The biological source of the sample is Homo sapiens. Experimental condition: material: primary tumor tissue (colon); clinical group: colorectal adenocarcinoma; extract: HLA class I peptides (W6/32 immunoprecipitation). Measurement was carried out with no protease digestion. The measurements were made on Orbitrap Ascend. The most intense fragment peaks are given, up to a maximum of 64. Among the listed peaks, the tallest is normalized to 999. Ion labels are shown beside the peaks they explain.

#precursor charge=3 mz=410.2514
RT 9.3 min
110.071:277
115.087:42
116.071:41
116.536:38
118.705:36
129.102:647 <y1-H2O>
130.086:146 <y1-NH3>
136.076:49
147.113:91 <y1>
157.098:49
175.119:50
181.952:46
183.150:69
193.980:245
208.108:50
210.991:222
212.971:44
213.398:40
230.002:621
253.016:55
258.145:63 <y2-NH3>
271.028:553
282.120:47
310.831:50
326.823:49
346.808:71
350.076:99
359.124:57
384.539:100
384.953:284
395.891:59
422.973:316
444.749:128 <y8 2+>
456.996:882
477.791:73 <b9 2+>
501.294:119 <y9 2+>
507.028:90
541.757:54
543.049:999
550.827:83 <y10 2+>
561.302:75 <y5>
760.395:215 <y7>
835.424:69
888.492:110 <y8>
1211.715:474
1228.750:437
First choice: KVLKAQAQSQK
Assignment confidence: probable, 90%
Molecular formula: C53H97N17O16
Mass error: +2.0 ppm
Protein: Large ribosomal subunit protein eL34 (RPL34, P49207)
Protein's organism: Homo sapiens
Measured neutral mass: 1227.732 Da